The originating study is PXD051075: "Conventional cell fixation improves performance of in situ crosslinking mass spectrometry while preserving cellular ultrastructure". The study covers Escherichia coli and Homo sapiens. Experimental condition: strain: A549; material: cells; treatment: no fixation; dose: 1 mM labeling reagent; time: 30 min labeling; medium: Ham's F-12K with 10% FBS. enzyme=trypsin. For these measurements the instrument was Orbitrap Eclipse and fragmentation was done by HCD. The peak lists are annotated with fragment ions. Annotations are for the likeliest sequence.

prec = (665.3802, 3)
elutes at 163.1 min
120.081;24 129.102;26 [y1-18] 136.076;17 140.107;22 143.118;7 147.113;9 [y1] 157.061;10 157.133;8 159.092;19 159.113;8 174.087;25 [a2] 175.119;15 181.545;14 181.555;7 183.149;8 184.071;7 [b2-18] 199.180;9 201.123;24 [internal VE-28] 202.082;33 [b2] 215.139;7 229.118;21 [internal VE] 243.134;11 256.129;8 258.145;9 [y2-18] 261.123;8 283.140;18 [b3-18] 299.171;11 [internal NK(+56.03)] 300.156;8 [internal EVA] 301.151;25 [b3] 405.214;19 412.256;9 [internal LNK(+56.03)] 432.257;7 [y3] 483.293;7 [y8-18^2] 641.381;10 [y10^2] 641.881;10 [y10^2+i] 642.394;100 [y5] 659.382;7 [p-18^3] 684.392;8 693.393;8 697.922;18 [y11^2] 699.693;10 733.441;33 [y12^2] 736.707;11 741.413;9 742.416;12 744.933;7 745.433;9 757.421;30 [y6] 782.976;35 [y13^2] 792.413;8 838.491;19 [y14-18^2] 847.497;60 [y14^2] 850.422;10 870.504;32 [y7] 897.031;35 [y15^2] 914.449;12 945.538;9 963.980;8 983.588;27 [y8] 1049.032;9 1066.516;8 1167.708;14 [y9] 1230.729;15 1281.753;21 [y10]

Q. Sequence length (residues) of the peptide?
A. It contains 17 residues.

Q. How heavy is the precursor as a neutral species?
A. First m/z − 1.00728, then × 3: 1993.119 Da.

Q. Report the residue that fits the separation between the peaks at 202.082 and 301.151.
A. Observed difference: 99.069. Matching residue: valine (V). Residue mass: 99.068.

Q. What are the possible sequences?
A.
#1 NSVEVALNK(+56.03)LLDPIREK (probable, 90%)

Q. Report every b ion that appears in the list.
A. b2 and b3.

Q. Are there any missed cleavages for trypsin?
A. 1 found, after R15.

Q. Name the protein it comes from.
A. Tyrosine--tRNA ligase, cytoplasmic (YARS1, P54577, Homo sapiens), residues 311 to 327.

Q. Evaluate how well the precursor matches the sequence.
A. Theoretical m/z 665.3809; mass error -1.0 ppm.